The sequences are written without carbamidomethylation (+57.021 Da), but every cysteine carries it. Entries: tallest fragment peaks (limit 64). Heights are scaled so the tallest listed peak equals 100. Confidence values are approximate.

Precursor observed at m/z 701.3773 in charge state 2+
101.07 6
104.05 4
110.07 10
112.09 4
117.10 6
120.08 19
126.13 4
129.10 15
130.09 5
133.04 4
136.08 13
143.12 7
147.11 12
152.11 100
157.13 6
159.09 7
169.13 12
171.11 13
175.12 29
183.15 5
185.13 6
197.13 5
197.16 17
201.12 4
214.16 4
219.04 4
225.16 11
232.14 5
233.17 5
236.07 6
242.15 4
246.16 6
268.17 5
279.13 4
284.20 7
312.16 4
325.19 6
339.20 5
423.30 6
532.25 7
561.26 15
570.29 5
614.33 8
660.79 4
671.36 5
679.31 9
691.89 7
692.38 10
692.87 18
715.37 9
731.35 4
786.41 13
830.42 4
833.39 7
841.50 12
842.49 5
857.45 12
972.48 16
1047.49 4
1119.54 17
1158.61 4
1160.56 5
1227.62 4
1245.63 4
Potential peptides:
* VAIFNAATGK[Crotonyl]ADR (confidence 90%)
Modifications: crotonylation on K10; Calculated mass: 1400.7412 Da; Precursor mass error: -0.8 ppm; Share of listed intensity explained: 26%; Cleavages seen: 7 of 12; Protein: Large ribosomal subunit protein uL24 (rplX, P60625); Peptide ends: one end was not made by the enzyme; Residues whose order the peaks leave open: V1-A2, F4-N5, G9-D12
Peaks accounted for: y1+ = 175.12 | imm F = 120.08 | prec-NH3++ = 692.87 | b2+ = 171.11 | y7+ = 786.41 | y8+ = 857.45 | prec-H2O++ = 692.38 | y6+ = 715.37 | y5+ = 614.33 | b3+ = 284.20 | a2+ = 143.12 | int. GK[Crotonyl]A = 325.19 | b12+ = 1227.62 | imm R-NH3 = 112.09

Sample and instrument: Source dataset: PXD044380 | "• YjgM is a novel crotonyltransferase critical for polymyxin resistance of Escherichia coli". Organism: Escherichia coli. Sample conditions: material: whole-cell protein; genotype: wild type; extract: crotonyl-lysine peptide enrichment. The proteins underwent trypsin digestion. MS2 spectra: HCD, acquired on Q Exactive.